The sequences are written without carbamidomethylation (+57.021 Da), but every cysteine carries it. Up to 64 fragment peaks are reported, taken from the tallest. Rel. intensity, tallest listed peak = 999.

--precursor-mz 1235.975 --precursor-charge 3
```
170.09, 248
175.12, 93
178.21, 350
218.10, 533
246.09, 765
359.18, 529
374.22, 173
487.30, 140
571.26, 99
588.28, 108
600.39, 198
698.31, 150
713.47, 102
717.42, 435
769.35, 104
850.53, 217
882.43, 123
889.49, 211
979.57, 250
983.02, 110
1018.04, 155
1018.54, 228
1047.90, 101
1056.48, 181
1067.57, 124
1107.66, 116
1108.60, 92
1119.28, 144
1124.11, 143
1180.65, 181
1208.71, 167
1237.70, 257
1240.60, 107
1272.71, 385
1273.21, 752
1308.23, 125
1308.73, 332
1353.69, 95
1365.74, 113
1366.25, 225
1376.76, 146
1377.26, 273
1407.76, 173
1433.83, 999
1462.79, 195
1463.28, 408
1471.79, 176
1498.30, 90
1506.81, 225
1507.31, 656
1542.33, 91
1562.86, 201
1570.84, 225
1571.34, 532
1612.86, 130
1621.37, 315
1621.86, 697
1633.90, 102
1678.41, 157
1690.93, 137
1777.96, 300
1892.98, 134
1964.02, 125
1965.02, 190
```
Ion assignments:
175.12,y1 +R
374.22,y3 +AQ
487.30,y4 +L
600.39,y5 +L
713.47,y6 +L
850.53,y7 +H
979.57,y8 +E
1107.66,y9 +K
1208.71,y10 +T
1433.83,y12 +PQ
717.42,y12 2+
1562.86,y13 +E
1633.90,y14 +A
1690.93,y15 +G
1777.96,y16 +S
889.49,y16 2+
1892.98,y17 +D
1964.02,y18 +A
1018.04,y19 2+ +A
1067.57,y20 2+ +V
1124.11,y21 2+ +L
1180.65,y22 2+ +L
1272.71,y24 2+ +AI
1308.23,y25 2+ +A
1365.74,y26 2+ +D
1018.54,y19 2+ iso1
1273.21,y24 2+ iso1
1308.73,y25 2+ iso1
1366.25,y26 2+ iso1
1965.02,y18 iso1
Match: [Acetyl]-NMITGAAQM[Oxidation]DAAILLVAADSGAEPQTKEHLLLAQR
Match probability: 65%
Other candidates: [Acetyl]-NM[Oxidation]ITGAAQMDAAILLVAADSGAEPQTKEHLLLAQR [30%]
Localization is not certain.
Observed mass: 3704.903 Da

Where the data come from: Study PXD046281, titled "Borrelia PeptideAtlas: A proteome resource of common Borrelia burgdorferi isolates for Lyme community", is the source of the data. The sample comes from Borreliella burgdorferi. Sample conditions: run type: fraction series; strain: B31-5A4; extract: total proteome, high pH reversed-phase fractionation; fraction: fraction 7.